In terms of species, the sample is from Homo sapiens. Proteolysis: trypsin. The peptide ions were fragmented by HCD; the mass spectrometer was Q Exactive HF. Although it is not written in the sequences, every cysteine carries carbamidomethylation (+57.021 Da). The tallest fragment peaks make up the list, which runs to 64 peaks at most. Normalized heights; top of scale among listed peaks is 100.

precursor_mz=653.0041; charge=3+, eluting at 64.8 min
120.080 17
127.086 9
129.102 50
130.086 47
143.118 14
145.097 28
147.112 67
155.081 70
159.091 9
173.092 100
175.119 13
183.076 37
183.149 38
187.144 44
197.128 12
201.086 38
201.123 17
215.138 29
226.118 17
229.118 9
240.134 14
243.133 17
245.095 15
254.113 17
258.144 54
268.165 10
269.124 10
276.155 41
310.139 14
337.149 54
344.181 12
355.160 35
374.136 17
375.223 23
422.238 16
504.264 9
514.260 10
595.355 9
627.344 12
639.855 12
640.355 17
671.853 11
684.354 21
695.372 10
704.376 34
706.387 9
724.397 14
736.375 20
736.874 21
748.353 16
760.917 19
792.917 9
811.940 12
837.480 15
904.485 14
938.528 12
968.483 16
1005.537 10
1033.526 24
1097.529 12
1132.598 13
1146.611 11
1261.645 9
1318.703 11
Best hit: EAATLEVERPLPM(ox)EVEK
How sure: 99%
Modifications: oxidation on M13
Monoisotopic mass: 1955.9874 Da
Matched intensity: 52%
Cleavages seen: 9 of 16
Source protein: Hepatoma-derived growth factor (HDGF, P51858)
Neutral mass: 1955.990 Da
Residues the ladder does not order: E1-A2, A3-T4, V7-L11, P12-M13
What each peak is: y1 at 147.11, y2 at 276.16, y3 at 375.22, y4 at 504.26, y6 at 748.35, y11²⁺ at 671.85, y12²⁺ at 736.38, y13²⁺ at 792.92, b2 at 201.09, y1-H2O at 129.10, y1-NH3 at 130.09, y2-H2O at 258.14, y6-CH4SO at 684.35, y11-CH4SO²⁺ at 639.86, y12-CH4SO²⁺ at 704.38, y13-CH4SO²⁺ at 760.92, b2-H2O at 183.08, b3-H2O at 254.11, b4-H2O at 355.16, a2 at 173.09, int(TLE) at 344.18, int(PM(ox)E) at 374.14, int(EVER) at 514.26, y11-CH4SO²⁺ 13C at 640.36, y12²⁺ 13C at 736.87